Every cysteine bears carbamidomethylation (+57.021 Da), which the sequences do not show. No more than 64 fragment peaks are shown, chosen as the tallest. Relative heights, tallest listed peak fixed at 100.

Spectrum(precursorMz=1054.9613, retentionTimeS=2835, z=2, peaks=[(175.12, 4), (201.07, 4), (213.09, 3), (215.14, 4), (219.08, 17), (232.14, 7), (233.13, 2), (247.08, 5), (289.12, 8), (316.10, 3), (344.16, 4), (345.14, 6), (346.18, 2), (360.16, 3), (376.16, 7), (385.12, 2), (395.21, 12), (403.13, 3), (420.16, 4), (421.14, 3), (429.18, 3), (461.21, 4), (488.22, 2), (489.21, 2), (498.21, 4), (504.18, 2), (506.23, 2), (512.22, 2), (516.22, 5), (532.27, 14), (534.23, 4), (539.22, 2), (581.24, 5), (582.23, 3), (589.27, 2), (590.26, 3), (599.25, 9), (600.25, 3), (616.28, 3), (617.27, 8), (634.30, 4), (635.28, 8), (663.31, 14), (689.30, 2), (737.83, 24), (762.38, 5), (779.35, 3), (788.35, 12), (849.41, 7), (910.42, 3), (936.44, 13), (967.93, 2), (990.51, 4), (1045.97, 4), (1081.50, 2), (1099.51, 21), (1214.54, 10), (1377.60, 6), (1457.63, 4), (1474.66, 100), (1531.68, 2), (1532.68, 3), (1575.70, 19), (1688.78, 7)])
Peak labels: 175.12: y1; 232.14: y2; 395.21: y3; 532.27: y4; 663.31: y5; 762.38: y6; 849.41: y7; 936.44: y8; 1099.51: y9; 1214.54: y10; 1377.60: y11; 689.30: y11^2; 1474.66: y12; 737.83: y12^2; 1575.70: y13; 788.35: y13^2; 1688.78: y14; 910.42: y15^2; 967.93: y16^2; 421.14: b4; 534.23: b5; 635.28: b6; 1081.50: y9-H2O; 599.25: y10-NH3^2; 1457.63: y12-NH3; 779.35: y13-H2O^2; 403.13: b4-H2O; 516.22: b5-H2O; 617.27: b6-H2O; 506.23: a5; 1045.97: precursor-H2O^2; 215.14: int. LT; 219.08: int. N[+0.9840]M-CO; 247.08: int. N[+0.9840]M; 346.18: int. MLT; 360.16: int. N[+0.9840]ML; 376.16: int. PYD; 461.21: int. N[+0.9840]MLT; 539.22: int. PYDY
Candidate peptides:
1. SSN[+0.9840]MLTPYDYSSVMHYGR 98%
Mods: deamidation on N3 | Molecular formula: C91H133N23O31S2 | Matched intensity: 82% | Bond coverage: 16 of 17 | Protein's organism: Homo sapiens | Neutral mass: 2107.908 Da

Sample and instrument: The material is from Homo sapiens. The experiment used HCD for fragmentation.